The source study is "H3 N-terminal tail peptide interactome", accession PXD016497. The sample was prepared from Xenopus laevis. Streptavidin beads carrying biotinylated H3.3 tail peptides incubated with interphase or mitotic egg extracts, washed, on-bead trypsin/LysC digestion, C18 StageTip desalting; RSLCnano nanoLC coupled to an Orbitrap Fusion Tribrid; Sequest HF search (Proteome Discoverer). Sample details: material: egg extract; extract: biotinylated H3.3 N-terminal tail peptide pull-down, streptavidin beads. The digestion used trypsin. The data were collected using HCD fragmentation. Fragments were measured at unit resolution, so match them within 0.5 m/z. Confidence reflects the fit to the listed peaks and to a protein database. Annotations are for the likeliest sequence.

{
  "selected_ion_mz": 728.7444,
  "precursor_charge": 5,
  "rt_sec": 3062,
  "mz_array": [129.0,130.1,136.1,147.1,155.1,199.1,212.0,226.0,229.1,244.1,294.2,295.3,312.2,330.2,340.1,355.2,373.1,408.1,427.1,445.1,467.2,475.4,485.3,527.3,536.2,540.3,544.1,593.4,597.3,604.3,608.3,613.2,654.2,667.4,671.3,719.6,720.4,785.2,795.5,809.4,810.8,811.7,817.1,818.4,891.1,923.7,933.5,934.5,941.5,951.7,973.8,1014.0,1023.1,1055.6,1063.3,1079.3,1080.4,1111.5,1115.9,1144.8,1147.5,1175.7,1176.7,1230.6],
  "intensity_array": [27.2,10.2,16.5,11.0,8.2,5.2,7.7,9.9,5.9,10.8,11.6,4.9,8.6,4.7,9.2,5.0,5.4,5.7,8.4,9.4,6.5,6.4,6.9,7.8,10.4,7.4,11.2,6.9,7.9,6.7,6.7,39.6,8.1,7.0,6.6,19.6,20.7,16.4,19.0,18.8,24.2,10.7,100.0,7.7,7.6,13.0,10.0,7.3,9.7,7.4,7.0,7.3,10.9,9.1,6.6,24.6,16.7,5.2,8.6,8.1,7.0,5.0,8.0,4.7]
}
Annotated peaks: 129.0 -> y1-18; 136.1 -> imm Y; 147.1 -> y1; 294.2 -> y2; 330.2 -> b4; 427.1 -> b5-18; 445.1 -> b5; 536.2 -> y4; 544.1 -> b6; 593.4 -> y5; 667.4 -> y12^2; 809.4 -> y14^2; 817.1 -> y22^3; 1079.3 -> b10; 1147.5 -> y20^2
Peptide matches:
* SGNADVYENEIPGGQYTNLHFQAHSM[Oxidation]GLGNKFK 0.99
Formula: C159H235N45O52S
Calculated mass: 3638.6848 Da
Precursor mass error: +0.2 ppm
Backbone bonds with an ion: 12 of 32
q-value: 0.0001
Order not shown by the fragments: S1-A4, Y7-E10, P12-G13, G14-L19, H20-F21, Q22-L28, N30-K31